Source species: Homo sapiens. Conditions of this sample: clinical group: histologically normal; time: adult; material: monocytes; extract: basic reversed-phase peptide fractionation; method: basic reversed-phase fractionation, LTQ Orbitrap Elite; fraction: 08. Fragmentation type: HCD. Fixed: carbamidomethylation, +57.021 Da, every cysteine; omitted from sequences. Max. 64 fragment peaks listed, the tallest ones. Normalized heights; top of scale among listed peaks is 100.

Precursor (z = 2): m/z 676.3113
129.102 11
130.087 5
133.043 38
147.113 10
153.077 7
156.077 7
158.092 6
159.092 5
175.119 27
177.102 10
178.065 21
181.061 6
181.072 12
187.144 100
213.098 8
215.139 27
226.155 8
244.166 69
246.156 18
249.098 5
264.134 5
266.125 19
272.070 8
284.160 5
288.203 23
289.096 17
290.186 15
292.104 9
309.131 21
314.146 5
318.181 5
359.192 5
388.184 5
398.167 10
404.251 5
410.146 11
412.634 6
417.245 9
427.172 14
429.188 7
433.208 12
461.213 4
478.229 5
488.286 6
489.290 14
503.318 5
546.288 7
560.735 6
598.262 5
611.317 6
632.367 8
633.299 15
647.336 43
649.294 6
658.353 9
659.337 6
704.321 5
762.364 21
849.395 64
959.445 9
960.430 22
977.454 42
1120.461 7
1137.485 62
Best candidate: TLCQSDTEEIR
Conf.: 0.99
Lower-ranked matches: none
Chemical formula: C53H90N16O23S
Calculated monoisotopic mass: 1350.6085 Da
Precursor mass error: -0.4 ppm
Bond coverage: 9 of 10
Protein: Rho family-interacting cell polarization regulator 2 (RIPOR2, Q9Y4F9)
Protein's organism: Homo sapiens
Stretches of unproven order: T1-L2
Peak labels: 175.119 -> y1+; 288.203 -> y2+; 417.245 -> y3+; 546.288 -> y4+; 647.336 -> y5+; 762.364 -> y6+; 849.395 -> y7+; 977.454 -> y8+; 1137.485 -> y9+; 215.139 -> b2+; 158.092 -> y1-NH3+; 959.445 -> y8-H2O+; 960.430 -> y8-NH3+; 1120.461 -> y9-NH3+; 560.735 -> y9-NH3++; 187.144 -> a2+; 289.096 -> CQ internal; 133.043 -> immonium C(cam)